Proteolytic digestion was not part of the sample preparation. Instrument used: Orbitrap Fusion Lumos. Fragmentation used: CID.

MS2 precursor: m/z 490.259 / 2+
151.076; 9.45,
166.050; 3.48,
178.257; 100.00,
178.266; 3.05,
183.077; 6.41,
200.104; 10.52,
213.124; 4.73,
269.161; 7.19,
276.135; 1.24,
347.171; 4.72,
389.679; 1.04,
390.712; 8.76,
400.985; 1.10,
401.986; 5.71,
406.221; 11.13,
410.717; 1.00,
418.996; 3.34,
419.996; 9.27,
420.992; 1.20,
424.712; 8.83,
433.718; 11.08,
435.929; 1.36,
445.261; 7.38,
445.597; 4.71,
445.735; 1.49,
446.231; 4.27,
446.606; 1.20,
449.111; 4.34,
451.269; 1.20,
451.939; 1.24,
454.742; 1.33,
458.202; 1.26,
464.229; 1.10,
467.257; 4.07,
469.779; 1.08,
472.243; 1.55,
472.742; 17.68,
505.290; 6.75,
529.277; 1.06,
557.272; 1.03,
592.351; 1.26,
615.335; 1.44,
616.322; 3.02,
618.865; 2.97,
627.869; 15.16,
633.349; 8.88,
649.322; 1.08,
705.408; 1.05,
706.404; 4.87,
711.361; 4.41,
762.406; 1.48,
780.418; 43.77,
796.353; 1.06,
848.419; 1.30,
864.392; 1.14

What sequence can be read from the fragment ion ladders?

The 2+ precursor ion, m/z 490.259, has neutral mass 978.503 Da.

y fragments, read from the C-terminus, starting with one water and one proton (19.018):
y2 269.161: +250.143 = possibly H + L/I
y3 406.221: +137.060 = H
y4 505.290: +99.069 = V
y5 633.349: +128.059 = Q
y6 780.418: +147.069 = F
Interval from the last y ion to the full peptide (MH+): 199.09 = possibly A + Q

The b series goes from the N-terminus, and its starting value is a proton (1.007):
b2 200.104: +199.097 = possibly A + Q
b3 347.171: +147.067 = F
b? 711.361: +364.190 = an open gap
b? 848.419: +137.058 = H
Gap between the last b ion and the whole peptide (MH+, less water): 113.08 = L/I

What the steps support is [199.097 Da]FQVHHL; they leave the rest open. Any L could be I.

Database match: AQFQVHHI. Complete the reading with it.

AQ weighs 199.096, for the gap of 199.097.
Calculated mass 978.504 Da; observed 978.503 Da.

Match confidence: 99%
Peak identities: b(2)-NH3 (183.08), b(2) (200.10), y(2) (269.16), b(3) (347.17), y(6)^2 (390.71), y(3) (406.22), b(7)^2 (424.71), y(7)-NH3^2 (446.23), y(7)^2 (454.74), b(4)-NH3 (458.20), y(4) (505.29), b(5)-NH3 (557.27), y(5)-NH3 (616.32), y(5) (633.35), b(6) (711.36), y(6) (780.42), b(7) (848.42)